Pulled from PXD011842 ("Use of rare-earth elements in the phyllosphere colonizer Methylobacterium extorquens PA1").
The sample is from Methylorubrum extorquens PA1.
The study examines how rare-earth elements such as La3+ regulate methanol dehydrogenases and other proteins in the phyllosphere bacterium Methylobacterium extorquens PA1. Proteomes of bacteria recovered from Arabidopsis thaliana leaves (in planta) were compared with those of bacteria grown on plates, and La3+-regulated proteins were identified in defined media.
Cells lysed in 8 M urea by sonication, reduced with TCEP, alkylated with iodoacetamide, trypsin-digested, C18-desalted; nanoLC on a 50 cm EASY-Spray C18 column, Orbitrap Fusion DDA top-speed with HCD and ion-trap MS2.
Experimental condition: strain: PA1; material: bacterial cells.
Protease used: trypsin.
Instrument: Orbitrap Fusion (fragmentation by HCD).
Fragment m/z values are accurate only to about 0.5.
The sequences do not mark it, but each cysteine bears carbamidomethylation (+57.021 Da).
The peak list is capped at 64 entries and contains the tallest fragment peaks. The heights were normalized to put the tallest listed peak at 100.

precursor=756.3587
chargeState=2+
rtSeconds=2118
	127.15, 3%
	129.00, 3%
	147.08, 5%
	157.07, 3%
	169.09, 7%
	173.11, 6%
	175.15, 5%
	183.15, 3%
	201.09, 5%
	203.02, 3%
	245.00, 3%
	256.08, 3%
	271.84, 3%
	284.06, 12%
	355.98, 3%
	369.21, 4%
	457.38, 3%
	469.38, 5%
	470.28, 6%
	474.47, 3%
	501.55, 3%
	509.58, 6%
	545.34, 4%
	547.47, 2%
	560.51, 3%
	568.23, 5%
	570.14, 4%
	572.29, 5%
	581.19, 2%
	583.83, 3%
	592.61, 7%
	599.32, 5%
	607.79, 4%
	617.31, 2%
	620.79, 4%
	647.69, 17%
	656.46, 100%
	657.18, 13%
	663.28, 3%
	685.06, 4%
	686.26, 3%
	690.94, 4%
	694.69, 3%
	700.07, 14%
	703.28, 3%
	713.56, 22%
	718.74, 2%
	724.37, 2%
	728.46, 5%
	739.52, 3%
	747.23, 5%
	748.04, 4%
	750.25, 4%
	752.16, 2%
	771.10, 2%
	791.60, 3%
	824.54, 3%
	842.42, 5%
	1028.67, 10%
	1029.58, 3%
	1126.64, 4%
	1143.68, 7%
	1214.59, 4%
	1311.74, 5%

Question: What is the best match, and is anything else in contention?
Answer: ISPADGEEPFNAHK
Match confidence: 0.99

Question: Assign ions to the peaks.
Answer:
- y1+, 147.08
- a2+, 173.11
- b2-H2O+, 183.15
- b2+, 201.09
- y2+, 284.06
- b4+, 369.21
- y4+, 469.38
- y12-H2O++, 647.69
- y12++, 656.46
- y13++, 700.07
- y6+, 713.56
- y7-H2O+, 824.54
- y7+, 842.42
- y9+, 1028.67
- y9+ M+1, 1029.58
- y10-NH3+, 1126.64
- y10+, 1143.68
- y11+, 1214.59
- y12+, 1311.74

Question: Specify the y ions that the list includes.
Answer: y1, y2, y4, y6, y7, y9, y10, y11, y12 and y13.

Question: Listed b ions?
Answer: b2 and b4.